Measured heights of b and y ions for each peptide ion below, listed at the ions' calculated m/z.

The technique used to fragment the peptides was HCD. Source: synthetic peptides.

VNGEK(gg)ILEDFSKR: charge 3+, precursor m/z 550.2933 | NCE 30
```text
pic 175.12 intensité 110 [y1]
pic 214.12 intensité 210 [b2]
pic 269.16 intensité 80 [y4²⁺]
pic 271.14 intensité 40 [b3]
pic 303.21 intensité 30 [y2]
pic 326.67 intensité 100 [y5²⁺]
pic 390.25 intensité 160 [y3]
pic 391.20 intensité 50 [y6²⁺]
pic 400.18 intensité 20 [b4]
pic 447.74 intensité 110 [y7²⁺]
pic 504.28 intensité 80 [y8²⁺]
pic 537.31 intensité 220 [y4]
pic 625.35 intensité 250 [y9²⁺]
pic 642.32 intensité 40 [b5]
pic 652.34 intensité 420 [y5]
pic 689.87 intensité 150 [y10²⁺]
pic 718.38 intensité 1000 [y11²⁺]
pic 755.40 intensité 80 [b6]
pic 775.40 intensité 880 [y12²⁺]
pic 781.38 intensité 720 [y6]
pic 894.47 intensité 490 [y7]
pic 1007.55 intensité 260 [y8]
pic 1249.69 intensité 30 [y9]
```

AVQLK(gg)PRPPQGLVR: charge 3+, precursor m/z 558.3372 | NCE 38
```text
pic 171.11 intensité 130 [b2]
pic 175.12 intensité 200 [y1]
pic 274.19 intensité 20 [y2]
pic 299.17 intensité 160 [b3]
pic 335.21 intensité 10 [y6²⁺]
pic 383.73 intensité 70 [y7²⁺]
pic 444.29 intensité 30 [y4]
pic 461.78 intensité 40 [y8²⁺]
pic 510.31 intensité 1000 [y9²⁺]
pic 631.38 intensité 400 [y10²⁺]
pic 669.40 intensité 30 [y6]
pic 687.92 intensité 640 [y11²⁺]
pic 751.95 intensité 730 [y12²⁺]
pic 766.46 intensité 350 [y7]
pic 801.48 intensité 20 [y13²⁺]
pic 1004.60 intensité 20 [b8]
```

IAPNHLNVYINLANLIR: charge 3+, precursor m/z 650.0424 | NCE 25
```text
pic 175.12 intensité 100 [y1]
pic 185.13 intensité 290 [b2]
pic 288.20 intensité 80 [y2]
pic 350.23 intensité 40 [y6²⁺]
pic 380.71 intensité 30 [b7²⁺]
pic 401.29 intensité 60 [y3]
pic 407.25 intensité 50 [y7²⁺]
pic 430.24 intensité 140 [b8²⁺]
pic 463.79 intensité 50 [y8²⁺]
pic 511.77 intensité 250 [b9²⁺]
pic 515.33 intensité 350 [y4]
pic 533.28 intensité 90 [b5]
pic 545.32 intensité 20 [y9²⁺]
pic 568.32 intensité 110 [b10²⁺]
pic 586.37 intensité 980 [y5]
pic 625.34 intensité 390 [b11²⁺]
pic 646.37 intensité 30 [b6]
pic 681.88 intensité 160 [b12²⁺]
pic 699.45 intensité 340 [y6]
pic 717.40 intensité 30 [b13²⁺]
pic 760.41 intensité 90 [b7]
pic 774.42 intensité 10 [b14²⁺]
pic 776.95 intensité 40 [y13²⁺]
pic 813.49 intensité 1000 [y7]
pic 830.96 intensité 50 [b15²⁺]
pic 833.97 intensité 10 [y14²⁺]
pic 859.48 intensité 380 [b8]
pic 882.50 intensité 590 [y15²⁺]
pic 918.02 intensité 80 [y16²⁺]
pic 926.58 intensité 300 [y8]
pic 1022.54 intensité 470 [b9]
pic 1089.64 intensité 100 [y9]
pic 1135.63 intensité 110 [b10]
pic 1188.71 intensité 20 [y10]
pic 1249.67 intensité 90 [b11]
```

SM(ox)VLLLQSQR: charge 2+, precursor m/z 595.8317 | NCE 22
```text
pic 175.12 intensité 80 [y1]
pic 235.07 intensité 930 [b2]
pic 303.18 intensité 90 [y2]
pic 334.14 intensité 920 [b3]
pic 390.21 intensité 410 [y3]
pic 447.23 intensité 590 [b4]
pic 478.80 intensité 50 [y8²⁺]
pic 518.27 intensité 620 [y4]
pic 552.32 intensité 50 [y9²⁺]
pic 560.31 intensité 480 [b5]
pic 631.35 intensité 1000 [y5]
pic 673.40 intensité 230 [b6]
pic 744.44 intensité 850 [y6]
pic 801.45 intensité 90 [b7]
pic 857.52 intensité 680 [y7]
pic 888.49 intensité 30 [b8]
pic 956.59 intensité 590 [y8]
pic 1016.54 intensité 20 [b9]
```

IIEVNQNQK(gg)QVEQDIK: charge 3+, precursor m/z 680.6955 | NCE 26
```text
pic 147.11 intensité 60 [y1]
pic 227.18 intensité 400 [b2]
pic 260.20 intensité 150 [y2]
pic 356.22 intensité 170 [b3]
pic 375.22 intensité 70 [y3]
pic 455.29 intensité 30 [b4]
pic 503.28 intensité 90 [y4]
pic 551.30 intensité 50 [y8²⁺]
pic 569.33 intensité 10 [b5]
pic 591.32 intensité 20 [b9²⁺]
pic 615.33 intensité 30 [y9²⁺]
pic 632.33 intensité 190 [y5]
pic 655.35 intensité 20 [b10²⁺]
pic 672.35 intensité 70 [y10²⁺]
pic 697.39 intensité 20 [b6]
pic 731.39 intensité 140 [y6]
pic 736.38 intensité 70 [y11²⁺]
pic 793.40 intensité 350 [y12²⁺]
pic 811.43 intensité 10 [b7]
pic 842.93 intensité 310 [y13²⁺]
pic 859.45 intensité 160 [y7]
pic 890.94 intensité 40 [b14²⁺]
pic 907.46 intensité 1000 [y14²⁺]
pic 939.49 intensité 20 [b8]
pic 964.00 intensité 210 [y15²⁺]
pic 1101.59 intensité 60 [y8]
pic 1229.65 intensité 30 [y9]
pic 1343.69 intensité 40 [y10]
```